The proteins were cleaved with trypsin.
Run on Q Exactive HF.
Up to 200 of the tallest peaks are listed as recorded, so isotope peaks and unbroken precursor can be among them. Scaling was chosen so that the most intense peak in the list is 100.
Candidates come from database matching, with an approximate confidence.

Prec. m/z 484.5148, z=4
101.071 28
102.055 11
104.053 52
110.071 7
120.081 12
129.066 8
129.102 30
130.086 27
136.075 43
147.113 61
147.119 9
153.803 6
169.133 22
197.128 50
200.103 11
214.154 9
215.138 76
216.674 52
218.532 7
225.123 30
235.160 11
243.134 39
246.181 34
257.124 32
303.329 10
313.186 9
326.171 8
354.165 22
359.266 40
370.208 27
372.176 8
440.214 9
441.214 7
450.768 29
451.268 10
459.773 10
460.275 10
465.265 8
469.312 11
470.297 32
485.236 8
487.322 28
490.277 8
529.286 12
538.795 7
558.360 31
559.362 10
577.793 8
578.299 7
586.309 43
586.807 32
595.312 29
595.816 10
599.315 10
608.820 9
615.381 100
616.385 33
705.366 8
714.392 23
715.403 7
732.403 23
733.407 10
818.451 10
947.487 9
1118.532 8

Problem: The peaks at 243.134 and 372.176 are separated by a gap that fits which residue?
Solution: They sit 129.042 apart, and that matches glutamate (E) (residue mass 129.043).

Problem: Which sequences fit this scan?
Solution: EIELKHPVENMGAQLVK
Match probability: 99%

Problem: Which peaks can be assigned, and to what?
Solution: immonium Q = 101.071 | a1 = 102.055 | immonium M = 104.053 | immonium H = 110.071 | internal GA = 129.066 | y1-H2O = 129.102 | y1-NH3 = 130.086 | y1 = 147.113 | internal PV-CO = 169.133 | internal PV = 197.128 | internal AQ = 200.103 | a2 = 215.138 | b2-H2O = 225.123 | b2 = 243.134 | y2 = 246.181 | internal GAQ = 257.124 | internal AQL = 313.186 | internal PVE = 326.171 | b3-H2O = 354.165 | y3 = 359.266 | internal GAQL = 370.208 | b3 = 372.176 | internal PVEN = 440.214 | y4-H2O = 469.312 | y4-NH3 = 470.297 | y4 = 487.322 | b9-H2O++ = 529.286 | y5 = 558.360 | y5 M+1 = 559.362 | b10-H2O++ = 586.309 | b10-H2O++ M+1 = 586.807 | b10++ = 595.312 | b10++ M+1 = 595.816 | y6 = 615.381 | y6 M+1 = 616.385 | b6-H2O = 732.403 | b6-H2O M+1 = 733.407

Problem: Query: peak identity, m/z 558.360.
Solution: The peak at m/z 558.360 is the ion y5, which here means the last 5 residues (AQLVK), charge 1+.

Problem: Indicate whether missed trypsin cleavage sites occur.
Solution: Yes: after K5 (1 in all).